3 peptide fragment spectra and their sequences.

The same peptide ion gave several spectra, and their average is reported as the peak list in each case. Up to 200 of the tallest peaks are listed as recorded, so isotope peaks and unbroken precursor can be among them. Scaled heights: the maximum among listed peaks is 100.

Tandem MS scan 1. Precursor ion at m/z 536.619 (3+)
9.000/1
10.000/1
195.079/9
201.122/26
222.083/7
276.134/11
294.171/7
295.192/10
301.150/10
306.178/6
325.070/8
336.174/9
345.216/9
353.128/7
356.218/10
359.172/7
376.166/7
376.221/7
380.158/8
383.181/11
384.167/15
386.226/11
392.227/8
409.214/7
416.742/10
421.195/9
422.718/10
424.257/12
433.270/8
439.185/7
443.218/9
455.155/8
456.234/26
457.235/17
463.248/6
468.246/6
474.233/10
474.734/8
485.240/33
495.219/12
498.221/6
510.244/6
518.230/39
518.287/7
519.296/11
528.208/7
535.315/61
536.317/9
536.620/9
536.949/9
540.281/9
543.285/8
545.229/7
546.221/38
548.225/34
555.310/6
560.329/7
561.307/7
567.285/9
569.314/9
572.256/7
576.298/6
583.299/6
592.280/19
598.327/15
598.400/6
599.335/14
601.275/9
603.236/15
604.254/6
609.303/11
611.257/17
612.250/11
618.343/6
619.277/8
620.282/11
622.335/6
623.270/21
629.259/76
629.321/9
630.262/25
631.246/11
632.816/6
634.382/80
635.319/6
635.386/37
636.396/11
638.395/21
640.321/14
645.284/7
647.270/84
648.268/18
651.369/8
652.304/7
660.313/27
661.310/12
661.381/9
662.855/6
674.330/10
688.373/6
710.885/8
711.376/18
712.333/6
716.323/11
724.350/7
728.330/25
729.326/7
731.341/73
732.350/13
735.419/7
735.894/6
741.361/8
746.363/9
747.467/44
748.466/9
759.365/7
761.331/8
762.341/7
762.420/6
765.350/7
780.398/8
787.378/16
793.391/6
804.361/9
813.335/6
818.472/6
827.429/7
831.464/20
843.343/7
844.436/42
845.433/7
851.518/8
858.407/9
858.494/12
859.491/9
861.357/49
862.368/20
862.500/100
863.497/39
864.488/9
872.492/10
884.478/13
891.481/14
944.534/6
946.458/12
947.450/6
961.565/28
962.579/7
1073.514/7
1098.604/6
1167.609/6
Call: THSGYTVDIVQIFK (near certain, 99%)
Molecular formula: C74H114N18O22; Taxon: Zea mays
Assigned peaks:
y(2) +FK	294.171
y(5) +VQI	634.382
y(6) +I	747.467
y(7) +D	862.500
y(8) +V	961.565
b(5)	546.221
b(6) +T	647.270
b(7) +V	746.363
b(8) +D	861.357
b(10) +IV	1073.514
b(11)^2 +Q	601.275
b(13)^2 +IF	731.341
y(4)-17	518.287
y(8)-17	944.534
b(5)-18	528.208
b(6)-18	629.259
b(7)-18	728.330
b(8)-18	843.343
b(11)-18^2	592.280
a(5)	518.230
a(6)	619.277
precursor^3	536.620
internal DIVQ	456.234
internal DIVQ 13C	457.235
precursor^3 13C	536.949
b(6)-18 13C	630.262
y(5) 13C	635.386
y(5) 13C2	636.396
b(6) 13C	648.268
b(7)-18 13C	729.326
y(6) 13C	748.466
b(8) 13C	862.368
y(7) 13C	863.497
y(7) 13C2	864.488
y(8) 13C	962.579

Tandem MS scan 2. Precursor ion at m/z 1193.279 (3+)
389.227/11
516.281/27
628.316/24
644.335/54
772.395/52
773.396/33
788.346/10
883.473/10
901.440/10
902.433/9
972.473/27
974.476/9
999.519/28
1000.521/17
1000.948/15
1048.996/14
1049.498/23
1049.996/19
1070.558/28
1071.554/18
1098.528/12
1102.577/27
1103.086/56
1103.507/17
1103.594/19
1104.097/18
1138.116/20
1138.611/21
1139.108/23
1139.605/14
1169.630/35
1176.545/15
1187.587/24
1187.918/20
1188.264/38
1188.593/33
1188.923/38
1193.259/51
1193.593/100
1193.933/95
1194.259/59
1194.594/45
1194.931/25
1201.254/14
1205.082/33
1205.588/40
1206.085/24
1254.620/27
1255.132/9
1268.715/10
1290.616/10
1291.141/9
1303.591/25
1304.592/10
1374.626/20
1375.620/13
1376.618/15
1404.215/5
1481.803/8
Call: SSATPLAC(+57.02)LAMAEAPQNVNAVVNVVANLQQQNVR (very likely, 90%)
Molecular formula: C150H253N47O50S2
Assigned peaks:
y(4)	516.281
y(5) +Q	644.335
y(6) +Q	772.395
y(8) +NL	999.519
y(9) +A	1070.558
y(10) +V	1169.630
y(11) +V	1268.715
y(13) +VN	1481.803
y(16)^2 +NAV	883.473
y(20)^2	1102.577
y(21)^2 +A	1138.116
b(7)	628.316
b(8) +C(+57.02)	788.346
b(9) +L	901.440
b(10) +A	972.473
b(11) +M	1103.507
b(13) +AE	1303.591
b(14) +A	1374.626
precursor-17^3	1187.587
precursor^3	1193.259
y(6) 13C	773.396
b(9) 13C	902.433
y(8) 13C	1000.521
y(9) 13C	1071.554
y(20)^2 13C	1103.086
y(20)^2 13C2	1103.594
y(20)^2 13C3	1104.097
y(21)^2 13C	1138.611
y(21)^2 13C2	1139.108
y(21)^2 13C3	1139.605
precursor-17^3 13C	1187.918
precursor-17^3 13C2	1188.264
precursor-17^3 13C3	1188.593
precursor^3 13C	1193.593
precursor^3 13C2	1193.933
precursor^3 13C3	1194.259
b(13) 13C	1304.592
b(14) 13C	1375.620
b(14) 13C2	1376.618

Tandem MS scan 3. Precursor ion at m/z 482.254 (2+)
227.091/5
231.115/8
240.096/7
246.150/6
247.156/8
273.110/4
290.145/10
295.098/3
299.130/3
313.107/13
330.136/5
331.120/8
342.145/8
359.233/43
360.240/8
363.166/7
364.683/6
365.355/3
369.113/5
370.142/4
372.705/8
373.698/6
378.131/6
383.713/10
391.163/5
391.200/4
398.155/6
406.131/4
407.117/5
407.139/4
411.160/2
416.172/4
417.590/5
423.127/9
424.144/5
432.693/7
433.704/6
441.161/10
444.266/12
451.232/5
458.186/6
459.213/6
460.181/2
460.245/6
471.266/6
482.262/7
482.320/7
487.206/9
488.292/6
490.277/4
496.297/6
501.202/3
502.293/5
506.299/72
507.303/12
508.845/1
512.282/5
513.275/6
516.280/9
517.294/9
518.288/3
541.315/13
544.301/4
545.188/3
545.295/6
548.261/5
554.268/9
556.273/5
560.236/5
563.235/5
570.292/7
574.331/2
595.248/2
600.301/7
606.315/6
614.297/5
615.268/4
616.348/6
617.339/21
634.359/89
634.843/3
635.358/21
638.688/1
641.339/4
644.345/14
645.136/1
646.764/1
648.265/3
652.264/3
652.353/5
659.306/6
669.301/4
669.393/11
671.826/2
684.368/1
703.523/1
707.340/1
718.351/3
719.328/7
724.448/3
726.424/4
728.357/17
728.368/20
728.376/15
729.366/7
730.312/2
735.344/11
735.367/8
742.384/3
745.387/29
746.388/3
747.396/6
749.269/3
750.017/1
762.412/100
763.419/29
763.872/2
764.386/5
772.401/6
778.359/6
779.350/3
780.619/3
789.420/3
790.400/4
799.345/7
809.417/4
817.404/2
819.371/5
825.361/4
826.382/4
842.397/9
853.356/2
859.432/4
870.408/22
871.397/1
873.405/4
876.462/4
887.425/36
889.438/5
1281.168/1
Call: SNQQFLAR (near certain, 99%)
Molecular formula: C41H66N14O13
Assigned peaks:
y(2) +AR	246.150
y(3) +L	359.233
y(4) +F	506.299
y(5) +Q	634.359
y(6) +Q	762.412
y(7) +N	876.462
b(3) +SNQ	330.136
b(4) +Q	458.186
b(6) +FL	718.351
y(4)-18	488.292
y(5)-17	617.339
y(6)-17	745.387
y(7)-17	859.432
b(3)-17	313.107
b(4)-17	441.161
internal QFLA	460.245
y(3) 13C	360.240
y(4) 13C	507.303
y(5) 13C	635.358
y(6)-17 13C	746.388
y(6) 13C	763.419

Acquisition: The sample was taken from Zea mays. The peptide ions were fragmented by CID.